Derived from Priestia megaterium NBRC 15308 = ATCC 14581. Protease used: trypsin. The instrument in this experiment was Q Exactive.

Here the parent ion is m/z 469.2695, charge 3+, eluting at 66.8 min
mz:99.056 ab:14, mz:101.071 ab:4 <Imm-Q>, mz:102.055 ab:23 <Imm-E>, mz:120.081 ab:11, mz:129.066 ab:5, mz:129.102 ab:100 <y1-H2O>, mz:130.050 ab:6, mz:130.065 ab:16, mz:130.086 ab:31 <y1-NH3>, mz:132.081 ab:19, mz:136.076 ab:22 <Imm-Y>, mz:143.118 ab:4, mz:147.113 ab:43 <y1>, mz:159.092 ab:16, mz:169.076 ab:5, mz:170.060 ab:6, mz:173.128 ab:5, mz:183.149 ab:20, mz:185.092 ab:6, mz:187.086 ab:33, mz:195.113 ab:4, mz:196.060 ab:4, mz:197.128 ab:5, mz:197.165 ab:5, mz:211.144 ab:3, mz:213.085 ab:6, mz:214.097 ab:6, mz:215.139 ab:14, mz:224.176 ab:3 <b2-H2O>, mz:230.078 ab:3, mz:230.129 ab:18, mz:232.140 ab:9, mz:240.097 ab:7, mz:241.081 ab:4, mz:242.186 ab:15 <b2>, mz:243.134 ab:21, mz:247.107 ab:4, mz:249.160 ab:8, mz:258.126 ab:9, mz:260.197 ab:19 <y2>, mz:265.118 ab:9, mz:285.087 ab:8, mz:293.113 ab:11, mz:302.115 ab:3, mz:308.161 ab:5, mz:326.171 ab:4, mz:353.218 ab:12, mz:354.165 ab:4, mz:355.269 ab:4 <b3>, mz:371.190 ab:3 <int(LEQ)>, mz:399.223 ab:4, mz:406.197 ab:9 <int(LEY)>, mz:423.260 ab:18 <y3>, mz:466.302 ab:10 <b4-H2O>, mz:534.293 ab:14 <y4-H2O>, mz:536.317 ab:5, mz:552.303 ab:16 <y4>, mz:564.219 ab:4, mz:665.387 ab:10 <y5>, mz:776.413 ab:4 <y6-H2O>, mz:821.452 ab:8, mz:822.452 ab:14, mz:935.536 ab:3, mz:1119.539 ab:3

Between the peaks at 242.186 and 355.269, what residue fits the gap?
That is a gap of 113.083, so it matches leucine or isoleucine (L/I) (residue mass 113.084).

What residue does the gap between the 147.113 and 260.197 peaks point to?
That is a gap of 113.084, so it matches leucine or isoleucine (L/I) (residue mass 113.084).

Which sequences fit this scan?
{"LKLEQELEYLK": 0.99}

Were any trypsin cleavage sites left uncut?
Total missed: 1 (after K2).

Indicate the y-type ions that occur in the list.
y1, y2, y3, y4 and y5.

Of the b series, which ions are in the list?
b2 and b3.